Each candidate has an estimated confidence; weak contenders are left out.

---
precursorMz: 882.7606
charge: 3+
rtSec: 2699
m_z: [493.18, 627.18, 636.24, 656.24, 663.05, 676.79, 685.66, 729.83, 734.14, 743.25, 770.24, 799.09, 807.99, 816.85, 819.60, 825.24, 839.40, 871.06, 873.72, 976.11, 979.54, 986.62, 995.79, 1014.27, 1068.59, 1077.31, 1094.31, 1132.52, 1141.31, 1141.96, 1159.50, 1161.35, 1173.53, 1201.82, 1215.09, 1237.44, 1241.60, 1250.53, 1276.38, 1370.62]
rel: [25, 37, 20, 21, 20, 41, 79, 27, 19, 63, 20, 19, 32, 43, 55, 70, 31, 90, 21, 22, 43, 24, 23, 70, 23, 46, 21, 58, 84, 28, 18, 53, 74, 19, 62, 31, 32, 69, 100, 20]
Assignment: TAQGTSELRVDLVDFEDNYQFAK [99%]
Modified residues: none
Molecular formula: C116H176N30O41
Calculated monoisotopic mass: 2645.2609 Da
Precursor mass error: -0.4 ppm
Cleavages seen: 14 of 22
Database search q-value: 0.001
Protein: Ficolin-2 (FCN2, Q15485)
Position in protein: 184-206
Organism: Homo sapiens
Observed mass: 2645.260 Da
Stretches of unproven order: T1-A2, G4-T5, S6-E7, L8-L12, E16-D17
Explained peaks: 493.18 (y4) | 636.24 (b12^2+) | 656.24 (y5) | 685.66 (b13^2+) | 734.14 (b14-H2O^2+) | 743.25 (b14^2+) | 770.24 (y6) | 816.85 (b15^2+) | 986.62 (y16^2+) | 995.79 (b18^2+) | 1014.27 (y8) | 1068.59 (b19-H2O^2+) | 1077.31 (b19^2+) | 1094.31 (y18^2+) | 1132.52 (b20-H2O^2+) | 1141.31 (b20^2+) | 1161.35 (y9) | 1173.53 (y20^2+) | 1215.09 (b21^2+) | 1237.44 (y21^2+) | 1241.60 (b22-H2O^2+) | 1250.53 (b22^2+) | 1276.38 (y10) | 1370.62 (b13)

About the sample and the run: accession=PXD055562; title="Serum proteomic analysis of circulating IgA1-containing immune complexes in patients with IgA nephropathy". The specimen is from Homo sapiens. Protease for the digest: trypsin. The mass spectrometer used for acquisition was LTQ Orbitrap Velos. MS2 resolution: low (0.5 m/z tolerance).